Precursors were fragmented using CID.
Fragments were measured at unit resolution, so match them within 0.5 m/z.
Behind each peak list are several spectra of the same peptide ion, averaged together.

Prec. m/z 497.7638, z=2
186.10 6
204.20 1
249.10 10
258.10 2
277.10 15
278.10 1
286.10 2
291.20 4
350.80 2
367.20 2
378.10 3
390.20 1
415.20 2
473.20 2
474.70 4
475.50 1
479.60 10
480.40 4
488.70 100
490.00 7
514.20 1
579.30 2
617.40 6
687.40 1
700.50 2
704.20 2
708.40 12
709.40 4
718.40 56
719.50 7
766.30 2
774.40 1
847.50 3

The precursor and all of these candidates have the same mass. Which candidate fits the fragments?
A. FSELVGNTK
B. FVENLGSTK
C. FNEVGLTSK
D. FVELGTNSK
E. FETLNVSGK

E
Matched b and y ions: 1 for A, 2 for B, 3 for C, 1 for D and 9 for E.

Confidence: confident
Marked peaks: 291.20 = y3; 617.40 = y6; 718.40 = y7; 847.50 = y8; 277.10 = b2; 378.10 = b3; 186.10 = y2-18; 700.50 = y7-18; 473.20 = b4-18; 249.10 = a2; 488.70 = precursor-18^2; 719.50 = y7 iso1